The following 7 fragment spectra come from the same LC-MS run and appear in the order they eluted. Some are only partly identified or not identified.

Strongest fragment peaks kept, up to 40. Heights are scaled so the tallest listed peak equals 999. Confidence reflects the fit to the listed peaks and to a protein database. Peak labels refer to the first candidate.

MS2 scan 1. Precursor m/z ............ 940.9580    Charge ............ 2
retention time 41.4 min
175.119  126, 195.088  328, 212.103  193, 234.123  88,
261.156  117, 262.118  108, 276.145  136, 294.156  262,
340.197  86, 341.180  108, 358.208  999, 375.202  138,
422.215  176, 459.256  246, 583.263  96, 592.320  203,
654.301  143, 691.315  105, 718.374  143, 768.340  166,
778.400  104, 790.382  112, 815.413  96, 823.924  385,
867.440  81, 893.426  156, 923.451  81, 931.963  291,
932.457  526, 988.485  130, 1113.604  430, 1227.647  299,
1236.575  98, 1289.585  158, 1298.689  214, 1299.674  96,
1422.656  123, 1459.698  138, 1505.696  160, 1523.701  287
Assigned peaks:
- b2+, 195.088
- internal-PN, 212.103
- y2+, 261.156
- b3-H2O+, 276.145
- b3+, 294.156
- y3-H2O+, 340.197
- y3-NH3+, 341.180
- y3+, 358.208
- b4+, 422.215
- y4+, 459.256
- b6+, 592.320
- b7+, 778.400
- b8+, 893.426
- y8+, 988.485
- b11+, 1236.575
- y10+, 1289.585
- b12+, 1422.656
- y12+, 1459.698
- b13-H2O+, 1505.696
- b13+, 1523.701
Candidates, best first:
- HGVQGLWDTQNWTPNK 99%

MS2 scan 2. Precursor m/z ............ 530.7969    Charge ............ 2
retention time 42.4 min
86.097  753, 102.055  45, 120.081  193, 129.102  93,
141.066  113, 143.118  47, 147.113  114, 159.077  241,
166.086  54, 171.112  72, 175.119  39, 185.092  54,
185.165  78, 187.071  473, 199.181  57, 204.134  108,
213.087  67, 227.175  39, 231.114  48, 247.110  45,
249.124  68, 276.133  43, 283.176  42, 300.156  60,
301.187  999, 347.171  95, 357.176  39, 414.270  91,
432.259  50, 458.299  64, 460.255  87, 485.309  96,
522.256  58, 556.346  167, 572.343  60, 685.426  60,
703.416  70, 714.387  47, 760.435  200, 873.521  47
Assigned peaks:
- imm. L/I, 86.097
- imm. E, 102.055
- imm. F, 120.081
- y1-H2O+, 129.102
- internal-LG-CO, 143.118
- y1+, 147.113
- a2+, 159.077
- internal-LG, 171.112
- b2+, 187.071
- y2+, 204.134
- internal-GFA, 276.133
- y3-H2O+, 283.176
- b3+, 300.156
- y3+, 301.187
- internal-GFAA, 347.171
- b4+, 357.176
- y4+, 414.270
- y5+, 485.309
- y6+, 556.346
- y7+, 703.416
- y8+, 760.435
- y9+, 873.521
Candidates, best first:
- GELGFAALPGK as its M+1 isotope 99%

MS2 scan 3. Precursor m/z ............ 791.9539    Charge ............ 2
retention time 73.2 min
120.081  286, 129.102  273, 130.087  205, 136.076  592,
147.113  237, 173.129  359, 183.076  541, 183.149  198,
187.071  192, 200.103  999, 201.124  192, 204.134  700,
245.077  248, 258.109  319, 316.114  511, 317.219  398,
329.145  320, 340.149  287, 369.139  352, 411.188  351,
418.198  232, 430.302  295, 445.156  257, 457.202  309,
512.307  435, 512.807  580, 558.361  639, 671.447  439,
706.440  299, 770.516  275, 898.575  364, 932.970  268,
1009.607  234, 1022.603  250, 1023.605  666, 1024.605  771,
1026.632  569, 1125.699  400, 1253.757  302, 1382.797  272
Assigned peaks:
- y1-H2O+, 129.102
- y1-NH3+, 130.087
- y1+, 147.113
- b2-NH3+, 183.076
- internal-EG, 187.071
- b2+, 200.103
- y2+, 204.134
- internal-QE, 258.109
- y3+, 317.219
- b3+, 329.145
- b4-NH3+, 369.139
- y4+, 430.302
- b5+, 457.202
- y6+, 558.361
- y7+, 671.447
- y8+, 770.516
- y9+, 898.575
- y10-NH3+, 1009.607
- y10+, 1026.632
- y11+, 1125.699
- y13+, 1253.757
- y14+, 1382.797
Candidates, best first:
- AQEGAVQQVIGALIGK as its M+1 isotope 99%

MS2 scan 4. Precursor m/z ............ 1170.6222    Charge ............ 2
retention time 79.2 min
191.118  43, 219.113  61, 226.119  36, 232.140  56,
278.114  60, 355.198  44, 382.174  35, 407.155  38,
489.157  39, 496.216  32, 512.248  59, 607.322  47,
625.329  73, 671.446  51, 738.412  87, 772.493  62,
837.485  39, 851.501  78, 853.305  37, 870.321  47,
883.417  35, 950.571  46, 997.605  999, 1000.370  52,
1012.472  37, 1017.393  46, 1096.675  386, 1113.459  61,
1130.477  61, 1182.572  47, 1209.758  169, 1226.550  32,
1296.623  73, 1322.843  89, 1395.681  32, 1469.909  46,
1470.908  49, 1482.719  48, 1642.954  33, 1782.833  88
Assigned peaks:
- a2+, 191.118
- b2+, 219.113
- internal-PQ, 226.119
- internal-YN, 278.114
- b3+, 382.174
- b4+, 496.216
- internal-PQTGQ, 512.248
- internal-PQTGQL, 625.329
- y6+, 671.446
- y7+, 772.493
- b8-NH3+, 853.305
- b8+, 870.321
- y9+, 997.605
- b9-NH3+, 1000.370
- b9+, 1017.393
- y10+, 1096.675
- b10-NH3+, 1113.459
- b10+, 1130.477
- y11+, 1209.758
- y12+, 1322.843
- y13+, 1469.909
- y13+ M+1, 1470.908
Candidates, best first:
- AFYNSDGDFLIVPQTGQLLIK as its M+1 isotope 99%

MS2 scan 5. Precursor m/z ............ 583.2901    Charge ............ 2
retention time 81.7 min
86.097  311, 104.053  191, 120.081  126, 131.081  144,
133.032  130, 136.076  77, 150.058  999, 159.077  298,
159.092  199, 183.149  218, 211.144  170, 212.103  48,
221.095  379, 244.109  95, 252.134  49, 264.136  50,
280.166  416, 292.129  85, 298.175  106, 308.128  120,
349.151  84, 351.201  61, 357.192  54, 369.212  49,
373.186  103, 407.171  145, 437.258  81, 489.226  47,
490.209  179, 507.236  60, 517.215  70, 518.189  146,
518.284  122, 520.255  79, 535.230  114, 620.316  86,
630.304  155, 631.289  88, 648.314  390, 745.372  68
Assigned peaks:
- imm. L/I, 86.097
- imm. M, 104.053
- internal-SA-CO, 131.081
- imm. Y, 136.076
- y1+, 150.058
- internal-SA, 159.077
- imm. W, 159.092
- internal-LP-CO, 183.149
- internal-LP, 211.144
- y2+, 221.095
- internal-GW, 244.109
- a2+, 264.136
- internal-PIS-H2O, 280.166
- b2+, 292.129
- internal-PIS, 298.175
- y3+, 308.128
- b3+, 349.151
- internal-GWL, 357.192
- internal-PISA, 369.212
- internal-YGW, 407.171
- a4+, 507.236
- b4-H2O+, 517.215
- internal-YGWL, 520.255
- b4+, 535.230
- a5+, 620.316
- b5-H2O+, 630.304
- b5-NH3+, 631.289
- b5+, 648.314
- b6+, 745.372
Candidates, best first:
- QYGWLPISAM 99%

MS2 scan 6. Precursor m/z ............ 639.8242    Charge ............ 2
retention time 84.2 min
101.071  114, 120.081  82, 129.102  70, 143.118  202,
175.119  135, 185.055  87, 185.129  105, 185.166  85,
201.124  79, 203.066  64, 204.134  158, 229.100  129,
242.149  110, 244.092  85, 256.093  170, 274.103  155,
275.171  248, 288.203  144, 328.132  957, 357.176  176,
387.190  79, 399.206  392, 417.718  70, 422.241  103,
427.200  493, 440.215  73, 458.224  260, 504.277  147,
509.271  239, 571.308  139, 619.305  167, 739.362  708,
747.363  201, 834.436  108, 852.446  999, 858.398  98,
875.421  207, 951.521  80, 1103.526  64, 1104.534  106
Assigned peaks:
- imm. F, 120.081
- y1-H2O+, 129.102
- internal-IA, 185.129
- y2+, 204.134
- a2+, 229.100
- y3+, 275.171
- b3+, 328.132
- a4+, 399.206
- y8-H2O++, 417.718
- y4+, 422.241
- b4+, 427.200
- y5+, 509.271
- y7+, 739.362
- y8-H2O+, 834.436
- y8+, 852.446
- y9+, 951.521
Candidates, best first:
- C[Pyro-carbamidomethyl]IAVLTESFAGK 70%

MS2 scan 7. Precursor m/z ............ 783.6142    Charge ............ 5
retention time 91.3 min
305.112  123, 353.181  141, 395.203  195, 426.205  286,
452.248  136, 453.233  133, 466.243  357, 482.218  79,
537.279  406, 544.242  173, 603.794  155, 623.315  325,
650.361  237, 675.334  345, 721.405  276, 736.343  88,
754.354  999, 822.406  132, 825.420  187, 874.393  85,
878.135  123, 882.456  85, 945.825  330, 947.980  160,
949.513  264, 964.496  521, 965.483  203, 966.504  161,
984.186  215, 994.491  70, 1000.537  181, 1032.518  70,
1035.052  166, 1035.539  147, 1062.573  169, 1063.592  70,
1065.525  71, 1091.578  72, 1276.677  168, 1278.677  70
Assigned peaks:
- b4+, 395.203
- b8++, 426.205
- y4+, 466.243
- y5+, 537.279
- b6+, 623.315
- y6+, 650.361
- y7+, 721.405
- b7-H2O+, 736.343
- b7+, 754.354
- y26+++, 945.825
- y9+, 949.513
- b9+, 964.496
- y19++, 1035.052
- y10+, 1062.573
- y20++, 1091.578
- y12+, 1276.677
- y23-H2O++, 1278.677
Candidates, best first:
- LHSGDLMPLIGFGTYQIHGDELIKDVLDLALAAGYR as its M+2 isotope 90%

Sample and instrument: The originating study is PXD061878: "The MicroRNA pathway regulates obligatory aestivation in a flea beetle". Taxonomy: Psylliodes chrysocephalus. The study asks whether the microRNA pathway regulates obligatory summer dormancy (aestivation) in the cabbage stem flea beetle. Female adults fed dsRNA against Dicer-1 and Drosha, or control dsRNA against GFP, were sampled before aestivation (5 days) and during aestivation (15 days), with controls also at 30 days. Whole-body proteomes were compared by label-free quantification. The sample: material: whole body, adult females (pool of 4). The digestion used trypsin. Setup: Q Exactive, HCD.